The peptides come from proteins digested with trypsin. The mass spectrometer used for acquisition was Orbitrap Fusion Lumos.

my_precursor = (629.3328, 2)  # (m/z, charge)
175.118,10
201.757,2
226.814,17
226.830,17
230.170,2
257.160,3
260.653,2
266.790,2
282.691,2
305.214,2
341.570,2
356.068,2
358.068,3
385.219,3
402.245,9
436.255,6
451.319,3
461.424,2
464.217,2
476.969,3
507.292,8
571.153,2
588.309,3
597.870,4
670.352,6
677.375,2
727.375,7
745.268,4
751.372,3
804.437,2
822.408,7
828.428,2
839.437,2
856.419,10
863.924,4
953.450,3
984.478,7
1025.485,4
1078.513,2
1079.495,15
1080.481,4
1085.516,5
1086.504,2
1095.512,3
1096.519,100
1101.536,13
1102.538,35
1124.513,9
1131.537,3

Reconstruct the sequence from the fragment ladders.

The 2+ precursor at m/z 629.3328 corresponds to a neutral mass of 1256.651 Da.

y-ion ladder, read starting at the C-terminus, from H2O plus a proton (19.018):
y1 175.118: +156.100 = R
y3 402.245: +227.127 = a gap that could be A + R, or L/I + N, or Q + V
y(n) 588.309: +186.064 = a gap that could be W, or A + D, or E + G
y(n) 751.372: +163.063 = Y
y(n) 822.408: +71.036 = A
MH+ exceeds the last y ion by 435.25, corresponding to M with the terminal +304.21

Series: b; read from: N-terminus; start: a proton (1.007):
b1 436.255: +435.248 = M with the terminal +304.21
b2 507.292: +71.037 = A
b3 670.352: +163.060 = Y
b4 727.375: +57.023 = G
b5 856.419: +129.044 = E
b6 984.478: +128.059 = Q
Between the last b ion and the whole peptide (MH+ - H2O): 255.17 = a gap that could be R + V

Given the precursor mass, the b ion at 984.478 and the y ion at 175.118 break bonds that are 99.07 apart: V

Matched peptide: (+304.21)-MAYGEQVR. Calculated mass: 1256.651 Da.

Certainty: 0.99
Ion assignments:
175.118 y1
257.160 y2-NH3
305.214 whole tag
385.219 y3-NH3
402.245 y3
436.255 b1
507.292 b2
588.309 y5
670.352 b3
727.375 b4
751.372 y6
822.408 y7
828.428 a5
856.419 b5
984.478 b6